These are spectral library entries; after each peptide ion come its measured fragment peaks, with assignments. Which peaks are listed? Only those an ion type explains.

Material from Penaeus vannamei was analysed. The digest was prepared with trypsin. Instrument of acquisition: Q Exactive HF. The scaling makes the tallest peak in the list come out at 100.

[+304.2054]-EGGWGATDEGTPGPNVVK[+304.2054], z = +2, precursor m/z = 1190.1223
212.103,10 int(PN)
269.122,5 int(GPN)
305.209,17 intact tag
311.170,9 int(PNV)
366.177,20 int(PGPN)
406.254,6 a1
434.252,67 b1
451.315,100 y1
465.245,29 int(PGPNV)
491.273,18 b2
548.295,31 b3
550.383,30 y2
564.312,17 int(PGPNVV)
649.446,7 y3
706.378,24 a4
734.375,27 b4
791.396,23 b5
860.545,11 y5
862.431,25 b6
963.479,10 b7
1014.621,56 y7
1060.493,5 b8-H2O
1078.506,37 b8
1181.110,5 parent-H2O++
1207.547,13 b9
1264.571,10 b10
1337.619,8 a11
1347.606,17 b11-H2O
1365.620,22 b11
Reliability: 0.99

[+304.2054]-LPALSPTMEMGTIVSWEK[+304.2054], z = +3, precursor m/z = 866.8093
104.053,17 imm M
159.092,7 imm W
390.299,7 a1
418.294,100 b1
451.315,64 y1
459.188,11 int(PTME)
580.357,24 y2
586.387,13 b3
699.471,25 b4
766.441,19 y3
768.488,6 b5-H2O
786.501,34 b5
853.468,37 y4
952.540,26 y5
966.592,7 b7-H2O
984.590,12 b7
1115.646,6 b8
1244.675,12 b9
Reliability: 0.99

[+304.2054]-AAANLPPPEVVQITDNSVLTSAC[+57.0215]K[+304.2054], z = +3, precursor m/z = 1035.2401
376.243,22 b1
421.206,18 int(PPPE)
447.284,8 b2
451.312,44 y1
492.283,9 y6++
518.322,8 b3
520.276,14 int(PPPEV)
611.349,13 y2
619.346,8 int(PPPEVV)
632.363,30 b4
682.391,17 y3
745.448,100 b5
769.412,17 y4
842.508,17 b6
870.464,21 y5
983.549,20 y6
1363.781,11 b11
Reliability: 0.99

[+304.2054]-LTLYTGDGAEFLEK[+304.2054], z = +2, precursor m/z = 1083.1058
136.076,21 imm Y
390.299,15 a1
418.293,100 b1
451.315,63 y1
501.331,20 b2-H2O
519.344,30 b2
580.361,20 y2
604.441,8 a3
614.417,15 b3-H2O
632.426,31 b3
693.444,11 y3
767.497,7 a4
795.490,23 b4
840.515,11 y4
896.541,9 b5
1068.581,17 b7
1097.609,19 y7
1196.639,8 b9
1269.665,10 y9
1325.687,13 b10
1370.718,13 y10
1472.765,8 b11
1533.777,10 y11
1747.913,9 y13
Reliability: 0.99

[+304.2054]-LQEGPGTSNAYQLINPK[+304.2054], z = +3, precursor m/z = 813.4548
101.071,9 imm Q
136.075,47 imm Y
214.154,5 int(QL-CO)
228.134,7 int(IN)
242.150,8 int(QL)
274.687,11 y2++
292.128,16 int(YQ)
418.293,33 b1
451.314,57 y1
546.352,19 b2
548.368,100 y2
662.411,25 y3
675.395,24 b3
732.414,23 b4
775.497,19 y4
886.484,6 b6
888.581,8 y5
987.538,9 b7
1188.611,9 b9
1259.647,21 b10
1422.716,8 b11
Reliability: 0.99